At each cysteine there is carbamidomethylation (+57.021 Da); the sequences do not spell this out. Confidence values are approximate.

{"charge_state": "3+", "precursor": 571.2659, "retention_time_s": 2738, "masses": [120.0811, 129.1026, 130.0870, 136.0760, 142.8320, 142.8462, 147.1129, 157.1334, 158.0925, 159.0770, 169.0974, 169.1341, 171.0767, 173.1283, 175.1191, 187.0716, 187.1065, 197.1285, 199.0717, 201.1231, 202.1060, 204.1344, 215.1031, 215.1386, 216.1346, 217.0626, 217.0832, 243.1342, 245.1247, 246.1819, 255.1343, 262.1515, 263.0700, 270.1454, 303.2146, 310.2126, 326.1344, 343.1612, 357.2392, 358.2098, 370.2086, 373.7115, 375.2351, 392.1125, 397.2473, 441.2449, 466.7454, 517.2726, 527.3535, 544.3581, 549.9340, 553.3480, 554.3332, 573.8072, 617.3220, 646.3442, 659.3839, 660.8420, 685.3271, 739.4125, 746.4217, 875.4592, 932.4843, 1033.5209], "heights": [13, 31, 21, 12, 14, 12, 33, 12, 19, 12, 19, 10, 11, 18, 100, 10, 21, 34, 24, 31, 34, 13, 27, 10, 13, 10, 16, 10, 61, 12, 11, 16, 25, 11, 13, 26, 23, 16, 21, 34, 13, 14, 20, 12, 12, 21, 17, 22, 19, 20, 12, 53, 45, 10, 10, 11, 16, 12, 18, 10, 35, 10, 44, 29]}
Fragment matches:
129.1026  y1-18
130.0870  y1-17
147.1129  y1
199.0717  b2-64
263.0700  b2
303.2146  y2
373.7115  y6^2+
392.1125  b3
466.7454  y8^2+
517.2726  y9^2+
544.3581  y4
549.9340  p-64^3+
573.8072  y10^2+
617.3220  y11^2+
659.3839  y5
660.8420  y12^2+
746.4217  y6
875.4592  y7
932.4843  y8
1033.5209  y9
ID: M[Oxidation]DESSLTGESDQIRK
Confidence: firm
Lower-ranked matches: none close
Calculated mass: 1710.7730 Da
Error: +1.6 ppm
Intensity explained: 31%
Source protein: Calcium-transporting ATPase (mca-3, O76832)
Position in protein: 208-222
Species: Caenorhabditis elegans
Observed mass: 1710.776 Da

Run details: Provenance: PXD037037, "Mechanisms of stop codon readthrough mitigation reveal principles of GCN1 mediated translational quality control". The study's record names Caenorhabditis elegans and Homo sapiens. Proteins were digested with trypsin. For these measurements the instrument was Q Exactive HF and fragmentation was done by HCD.